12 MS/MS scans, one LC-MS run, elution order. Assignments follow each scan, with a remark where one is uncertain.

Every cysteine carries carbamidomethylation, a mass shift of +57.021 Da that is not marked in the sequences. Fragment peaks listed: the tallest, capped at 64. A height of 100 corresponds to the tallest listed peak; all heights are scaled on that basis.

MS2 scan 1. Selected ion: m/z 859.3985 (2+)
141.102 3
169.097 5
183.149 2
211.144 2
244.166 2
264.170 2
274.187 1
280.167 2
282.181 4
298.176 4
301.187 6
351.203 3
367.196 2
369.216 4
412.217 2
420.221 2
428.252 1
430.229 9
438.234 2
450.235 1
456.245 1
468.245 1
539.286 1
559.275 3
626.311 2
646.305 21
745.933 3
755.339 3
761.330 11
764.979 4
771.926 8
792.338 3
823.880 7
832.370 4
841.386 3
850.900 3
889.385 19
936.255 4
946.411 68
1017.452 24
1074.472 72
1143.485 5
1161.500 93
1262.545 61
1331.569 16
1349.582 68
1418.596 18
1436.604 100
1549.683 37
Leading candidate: APLSSTSGAGGADSEEGPK
Probability: 0.99
Share of listed intensity explained: 95%; Bond coverage: 17 of 18; Protein match: Small ribosomal subunit protein uS10 domain-containing protein (PPAR00522_LOCUS13514, A0A7S0V288); Position in protein: 410-428
Assignments: 1436.604 [y16], 1161.500 [y13], 1074.472 [y12], 946.411 [y10], 1349.582 [y15], 1262.545 [y14], 1549.683 [y17], 1017.452 [y11], 646.305 [y6], 889.385 [y9], 1418.596 [y16-H2O], 1331.569 [y15-H2O], 761.330 [y7], 430.229 [y4], 823.880 [y18²⁺], 301.187 [y3], 169.097 [b2], 1143.485 [y13-H2O], 832.370 [y8], 369.216 [b4], 282.181 [b3], 298.176 [PLS internal], 559.275 [y5], 351.203 [b4-H2O], 141.102 [a2], 438.234 [b5-H2O], 626.311 [b7-H2O], 183.149 [PL-CO internal], 264.170 [b3-H2O], 211.144 [PL internal], 412.217 [y4-H2O], 280.167 [PLS-H2O internal], 244.166 [y2], 539.286 [b6-H2O], 456.245 [b5], 428.252 [a5]

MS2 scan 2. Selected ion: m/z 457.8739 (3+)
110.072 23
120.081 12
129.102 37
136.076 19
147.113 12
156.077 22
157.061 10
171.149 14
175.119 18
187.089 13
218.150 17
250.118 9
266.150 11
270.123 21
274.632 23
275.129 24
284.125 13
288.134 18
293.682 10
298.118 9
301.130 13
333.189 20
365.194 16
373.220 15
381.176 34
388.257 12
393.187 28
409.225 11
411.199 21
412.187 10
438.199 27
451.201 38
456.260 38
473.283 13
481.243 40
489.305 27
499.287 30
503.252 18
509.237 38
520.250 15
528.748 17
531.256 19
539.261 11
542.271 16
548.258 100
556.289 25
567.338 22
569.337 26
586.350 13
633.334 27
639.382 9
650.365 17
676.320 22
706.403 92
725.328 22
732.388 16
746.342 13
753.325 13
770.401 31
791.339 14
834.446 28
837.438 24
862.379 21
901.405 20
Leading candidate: EWPPADGAPASHH
Probability: 0.99
Share of listed intensity explained: 35%; Bond coverage: 8 of 12; Protein match: Uncharacterized protein (PPAR00522_LOCUS7247, A0A7S0YDU0); Position in protein: 113-125
Assignments: 548.258 [y5], 509.237 [PPADGA internal], 451.201 [y4], 381.176 [PPAD internal], 393.187 [PASH internal], 438.199 [PPADG internal], 274.632 [y5²⁺], 110.072 [H immonium], 156.077 [y1], 676.320 [y7], 725.328 [a7], 862.379 [y9], 288.134 [a2], 528.748 [y11²⁺], 791.339 [y8], 284.125 [PAD internal], 753.325 [b7], 266.150 [PPA internal], 298.118 [b2-H2O]

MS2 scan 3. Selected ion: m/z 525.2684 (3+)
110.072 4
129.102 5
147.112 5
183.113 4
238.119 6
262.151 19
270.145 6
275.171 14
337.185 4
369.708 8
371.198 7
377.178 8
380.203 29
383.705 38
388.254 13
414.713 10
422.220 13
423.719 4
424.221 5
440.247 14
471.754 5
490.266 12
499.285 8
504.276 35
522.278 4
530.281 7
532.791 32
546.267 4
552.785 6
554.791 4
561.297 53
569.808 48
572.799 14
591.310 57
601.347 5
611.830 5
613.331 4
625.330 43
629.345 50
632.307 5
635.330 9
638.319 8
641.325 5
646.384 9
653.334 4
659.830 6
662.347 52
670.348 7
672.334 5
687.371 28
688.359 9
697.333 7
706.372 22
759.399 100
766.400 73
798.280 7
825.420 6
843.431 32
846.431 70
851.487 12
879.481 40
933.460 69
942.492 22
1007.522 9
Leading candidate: QGLMTTVHASTATQK
Probability: 0.90
Share of listed intensity explained: 14%; Bond coverage: 9 of 14
Assignments: 843.431 [y8], 706.372 [y7], 942.492 [y9], 572.799 [y11²⁺], 275.171 [y2], 422.220 [y8²⁺], 688.359 [y7-H2O], 635.330 [y6], 638.319 [y12²⁺], 825.420 [y8-H2O], 632.307 [b6], 471.754 [y9²⁺], 129.102 [y1-H2O], 147.112 [y1], 110.072 [H immonium], 522.278 [y10²⁺]

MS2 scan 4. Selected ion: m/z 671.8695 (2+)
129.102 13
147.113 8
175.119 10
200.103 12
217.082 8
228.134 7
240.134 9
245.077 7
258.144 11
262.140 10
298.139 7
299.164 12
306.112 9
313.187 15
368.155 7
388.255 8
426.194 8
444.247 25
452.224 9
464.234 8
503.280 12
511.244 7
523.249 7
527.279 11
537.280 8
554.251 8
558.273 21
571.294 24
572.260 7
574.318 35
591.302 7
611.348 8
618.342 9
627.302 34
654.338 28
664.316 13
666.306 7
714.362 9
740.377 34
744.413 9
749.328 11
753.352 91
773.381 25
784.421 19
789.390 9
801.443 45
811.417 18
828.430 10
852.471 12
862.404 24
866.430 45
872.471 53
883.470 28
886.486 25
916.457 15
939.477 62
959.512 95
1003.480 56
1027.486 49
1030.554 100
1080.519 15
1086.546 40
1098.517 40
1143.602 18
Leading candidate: IAQASAQVADLQK
Probability: 0.99
Share of listed intensity explained: 31%; Bond coverage: 8 of 12; Protein match: Uncharacterized protein (PPAR00522_LOCUS20518, A0A7S0YRN1); Position in protein: 1167-1179
Assignments: 1030.554 [y10], 959.512 [y9], 872.471 [y8], 801.443 [y7], 574.318 [y5], 571.294 [y11-NH3²⁺], 784.421 [y7-NH3], 313.187 [b3], 129.102 [y1-H2O], 503.280 [y4], 258.144 [y2-NH3], 147.113 [y1], 388.255 [y3]

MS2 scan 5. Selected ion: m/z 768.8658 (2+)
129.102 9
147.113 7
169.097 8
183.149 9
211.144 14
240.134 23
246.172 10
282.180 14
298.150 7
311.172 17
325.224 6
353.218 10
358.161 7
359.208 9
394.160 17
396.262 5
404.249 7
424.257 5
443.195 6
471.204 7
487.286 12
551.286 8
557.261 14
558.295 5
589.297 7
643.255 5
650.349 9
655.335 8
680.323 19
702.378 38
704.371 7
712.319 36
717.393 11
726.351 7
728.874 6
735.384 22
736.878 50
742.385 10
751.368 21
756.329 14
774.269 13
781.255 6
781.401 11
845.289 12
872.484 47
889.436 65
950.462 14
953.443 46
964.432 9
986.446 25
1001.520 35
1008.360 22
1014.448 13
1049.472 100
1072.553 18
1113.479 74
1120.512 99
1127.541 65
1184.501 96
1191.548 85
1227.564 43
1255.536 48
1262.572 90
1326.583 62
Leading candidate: LPAAACGDMVM(ox)ASVK
Probability: 0.98
Share of listed intensity explained: 55%; Bond coverage: 11 of 14; Protein match: 60S ribosomal protein L23 (PPAR00522_LOCUS13739, A0A7S0YIV3); Position in protein: 52-66
Assignments: 1049.472 [y10-CH4SO], 1120.512 [y11-CH4SO], 1184.501 [y11], 1191.548 [y12-CH4SO], 1113.479 [y10], 1326.583 [y13], 1255.536 [y12], 953.443 [y9], 712.319 [y14²⁺], 986.446 [b10], 240.134 [PAA internal], 680.323 [y14-CH4SO²⁺], 311.172 [PAAA internal], 756.329 [b8], 211.144 [b2], 282.180 [b3], 487.286 [y5-CH4SO], 717.393 [y7-CH4SO], 781.401 [y7], 353.218 [b4], 650.349 [y6], 129.102 [y1-H2O], 183.149 [a2], 551.286 [y5], 147.113 [y1], 404.249 [y4], 471.204 [PAAAC internal], 325.224 [a4], 424.257 [b5], 396.262 [a5]

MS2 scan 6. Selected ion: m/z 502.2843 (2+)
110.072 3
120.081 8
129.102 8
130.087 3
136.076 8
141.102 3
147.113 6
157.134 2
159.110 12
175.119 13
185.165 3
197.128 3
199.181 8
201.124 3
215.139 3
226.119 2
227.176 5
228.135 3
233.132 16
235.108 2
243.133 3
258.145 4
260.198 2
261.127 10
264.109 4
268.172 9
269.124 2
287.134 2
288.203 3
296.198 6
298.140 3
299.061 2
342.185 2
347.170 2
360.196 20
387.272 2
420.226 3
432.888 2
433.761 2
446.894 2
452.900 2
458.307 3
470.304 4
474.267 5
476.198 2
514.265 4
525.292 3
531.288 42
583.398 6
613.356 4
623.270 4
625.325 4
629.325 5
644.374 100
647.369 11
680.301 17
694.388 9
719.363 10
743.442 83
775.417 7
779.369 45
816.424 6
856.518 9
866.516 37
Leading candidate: M(ox)LVIGGLER
Probability: 0.99
Share of listed intensity explained: 52%; Bond coverage: 6 of 8; Protein match: Lysine--tRNA ligase (PPAR00522_LOCUS17326, A0A7S0YMZ5); Position in protein: 365-373
Assignments: 644.374 [y6], 743.442 [y7], 531.288 [y5], 360.196 [b3], 233.132 [a2], 175.119 [y1], 261.127 [b2], 856.518 [y8], 296.198 [b3-CH4SO], 474.267 [y4], 514.265 [y5-NH3], 215.139 [LE-CO internal], 243.133 [LE internal], 228.135 [IGG internal], 197.128 [b2-CH4SO], 287.134 [y2-NH3], 342.185 [b3-H2O]

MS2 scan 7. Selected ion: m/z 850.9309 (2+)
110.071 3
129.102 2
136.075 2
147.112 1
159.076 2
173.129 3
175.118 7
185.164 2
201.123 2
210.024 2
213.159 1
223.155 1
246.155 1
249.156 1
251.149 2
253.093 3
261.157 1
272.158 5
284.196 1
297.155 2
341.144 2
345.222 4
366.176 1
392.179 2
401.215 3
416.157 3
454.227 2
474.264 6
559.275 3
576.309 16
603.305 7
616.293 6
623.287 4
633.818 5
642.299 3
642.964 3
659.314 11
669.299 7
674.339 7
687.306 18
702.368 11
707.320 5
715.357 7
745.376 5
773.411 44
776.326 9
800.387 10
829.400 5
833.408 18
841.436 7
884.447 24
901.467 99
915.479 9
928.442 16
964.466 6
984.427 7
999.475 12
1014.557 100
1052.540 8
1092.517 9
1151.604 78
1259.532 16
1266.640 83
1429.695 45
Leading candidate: SALYDHLQAVEEVAR
Probability: 0.99
Share of listed intensity explained: 80%; Bond coverage: 13 of 14; Protein match: TNase-like domain-containing protein (PPAR00522_LOCUS2987, A0A7S0YB08); Position in protein: 191-205
Assignments: 1014.557 [y9], 901.467 [y8], 1266.640 [y11], 1151.604 [y10], 1429.695 [y12], 773.411 [y7], 884.447 [y8-NH3], 687.306 [b6], 928.442 [b8], 576.309 [y10²⁺], 999.475 [b9], 702.368 [y6], 659.314 [a6], 800.387 [b7], 603.305 [y5], 669.299 [b6-H2O], 715.357 [y12²⁺], 175.118 [y1], 474.264 [y4], 272.158 [b3], 633.818 [y11²⁺], 345.222 [y3], 110.071 [H immonium], 253.093 [DH internal], 136.075 [Y immonium], 392.179 [LYD internal], 251.149 [HL internal], 159.076 [b2], 246.155 [y2], 366.176 [DHL internal], 223.155 [HL-CO internal]

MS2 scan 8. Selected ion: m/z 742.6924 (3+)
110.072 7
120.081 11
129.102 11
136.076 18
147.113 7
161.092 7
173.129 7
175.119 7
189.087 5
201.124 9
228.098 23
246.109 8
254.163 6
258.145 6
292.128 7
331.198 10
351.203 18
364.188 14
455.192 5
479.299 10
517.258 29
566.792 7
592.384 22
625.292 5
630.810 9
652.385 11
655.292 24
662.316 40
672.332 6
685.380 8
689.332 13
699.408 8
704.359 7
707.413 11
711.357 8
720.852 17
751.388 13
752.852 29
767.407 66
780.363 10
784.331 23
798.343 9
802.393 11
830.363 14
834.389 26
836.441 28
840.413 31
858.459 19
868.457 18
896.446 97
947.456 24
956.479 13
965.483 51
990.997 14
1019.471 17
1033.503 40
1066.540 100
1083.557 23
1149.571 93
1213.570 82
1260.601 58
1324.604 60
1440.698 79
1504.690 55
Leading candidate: STGISLYYQM(ox)TEEDLKGFK
Probability: 0.99
Share of listed intensity explained: 52%; Bond coverage: 13 of 18; Protein match: Elongation factor Tu, chloroplastic (PPAR00522_LOCUS3207, A0A6U0UDS7); Position in protein: 72-90
Assignments: 1066.540 [y9], 1213.570 [y10], 1440.698 [y12-CH4SO], 1324.604 [y11-NH3], 1504.690 [y12], 965.483 [y8], 662.316 [y11-H2O²⁺], 752.852 [y12²⁺], 836.441 [y7], 834.389 [y13²⁺], 228.098 [b3-H2O], 592.384 [y5], 136.076 [Y immonium], 351.203 [y3], 720.852 [y12-CH4SO²⁺], 990.997 [y16²⁺], 364.188 [SLY internal], 129.102 [y1-H2O], 707.413 [y6], 120.081 [F immonium], 479.299 [y4], 201.124 [IS internal], 246.109 [b3], 292.128 [YQ internal], 704.359 [b7-H2O], 147.113 [y1], 161.092 [a2], 173.129 [IS-CO internal], 258.145 [GIS internal], 189.087 [b2], 455.192 [YYQ internal]

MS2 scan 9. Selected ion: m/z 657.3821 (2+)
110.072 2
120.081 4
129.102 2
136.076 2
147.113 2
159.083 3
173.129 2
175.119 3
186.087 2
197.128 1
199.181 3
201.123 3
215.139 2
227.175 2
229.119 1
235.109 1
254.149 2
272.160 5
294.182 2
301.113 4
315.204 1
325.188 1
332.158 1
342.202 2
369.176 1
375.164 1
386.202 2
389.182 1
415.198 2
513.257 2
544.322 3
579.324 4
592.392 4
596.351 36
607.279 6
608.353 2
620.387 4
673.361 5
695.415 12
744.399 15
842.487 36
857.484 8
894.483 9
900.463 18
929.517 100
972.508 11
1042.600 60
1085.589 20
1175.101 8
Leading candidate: SAILSFVPGLGPR
Probability: 0.99
Share of listed intensity explained: 63%; Bond coverage: 7 of 12; Protein match: Uncharacterized protein (PPAR00522_LOCUS11737, A0A7S0UZC3); Position in protein: 102-114
Assignments: 929.517 [y9], 1042.600 [b11], 842.487 [y8], 596.351 [y6], 695.415 [y7], 272.160 [b3], 579.324 [y6-NH3], 120.081 [F immonium], 201.123 [LS internal], 175.119 [y1], 173.129 [LS-CO internal], 254.149 [b3-H2O], 197.128 [VP internal], 325.188 [PGLG internal], 235.109 [SF internal]
Probable co-eluting peptide: LLLDLAEAANLR (2+), giving 227.175 [b2], 544.322 [y5], 673.361 [y6], 744.399 [y7], 857.484 [y8], 972.508 [y9], 1085.589 [y10]

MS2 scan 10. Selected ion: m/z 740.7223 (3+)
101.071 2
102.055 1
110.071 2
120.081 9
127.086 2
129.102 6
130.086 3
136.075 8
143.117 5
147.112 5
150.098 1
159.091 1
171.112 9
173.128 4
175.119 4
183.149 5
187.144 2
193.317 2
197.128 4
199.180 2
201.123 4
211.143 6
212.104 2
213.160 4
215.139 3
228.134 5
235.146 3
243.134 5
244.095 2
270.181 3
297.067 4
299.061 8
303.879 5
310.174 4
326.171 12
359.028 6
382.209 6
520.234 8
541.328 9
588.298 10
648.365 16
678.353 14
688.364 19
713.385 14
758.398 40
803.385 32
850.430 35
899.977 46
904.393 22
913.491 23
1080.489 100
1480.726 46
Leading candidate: AVVPIDYVLGIGGYDINNAEK
Probability: 0.90
Share of listed intensity explained: 44%; Bond coverage: 7 of 20; Protein match: CobW C-terminal domain-containing protein (PPAR00522_LOCUS6472, A0A7S0YDA2); Position in protein: 267-287
Assignments: 1080.489 [y10], 758.398 [b7], 803.385 [y7], 688.364 [y6], 326.171 [PID internal], 588.298 [PIDYV internal], 171.112 [b2], 136.075 [Y immonium], 129.102 [y1-H2O], 143.117 [a2], 147.112 [y1], 228.134 [GIG internal], 270.181 [b3], 130.086 [y1-NH3], 102.055 [E immonium]

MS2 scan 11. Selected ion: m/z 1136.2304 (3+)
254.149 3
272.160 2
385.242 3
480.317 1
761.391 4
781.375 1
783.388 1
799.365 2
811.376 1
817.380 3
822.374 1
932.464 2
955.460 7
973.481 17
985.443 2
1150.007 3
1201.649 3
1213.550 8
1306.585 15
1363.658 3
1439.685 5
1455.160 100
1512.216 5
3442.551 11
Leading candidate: GTLLIPSLWGASLQGYENAAEFDPDRFGPER
Probability: 0.90
Share of listed intensity explained: 78%; Bond coverage: 7 of 30; Protein match: C-22 sterol desaturase (PPAR00522_LOCUS12747, A0A7S0V0I1); Position in protein: 418-448
Assignments: 1455.160 [y26²⁺], 973.481 [y8], 1306.585 [y23²⁺], 1213.550 [y22²⁺], 955.460 [y8-H2O], 254.149 [b3-H2O], 385.242 [b4], 272.160 [b3], 985.443 [y17²⁺], 480.317 [b5-H2O]

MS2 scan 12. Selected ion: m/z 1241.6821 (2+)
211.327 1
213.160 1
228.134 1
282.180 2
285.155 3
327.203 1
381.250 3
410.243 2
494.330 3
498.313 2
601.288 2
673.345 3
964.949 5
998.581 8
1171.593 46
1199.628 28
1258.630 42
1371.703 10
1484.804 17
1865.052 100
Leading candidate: FNVSGIPALVLLSPTGEVLNTNAR
Probability: 0.60
Also possible: something unlisted (0.40)
Assignments: 1865.052 [y18], 1171.593 [y11], 1258.630 [y12], 1484.804 [y14], 1371.703 [y13], 998.581 [b10], 494.330 [PALVL internal], 381.250 [PALV internal], 601.288 [b6-NH3], 282.180 [IPA internal], 228.134 [LN internal], 213.160 [LV internal], 327.203 [VLN internal]

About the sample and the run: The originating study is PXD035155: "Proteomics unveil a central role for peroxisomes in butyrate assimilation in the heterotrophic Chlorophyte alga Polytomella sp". The sample comes from Polytomella sp. SAG 198.80. Sample details: strain: SAG 198.80; material: cells; medium: HBP medium with butyrate (1 gC/L); time: exponential growth phase. The peptides come from proteins digested with trypsin. MS instrument: Q Exactive HF.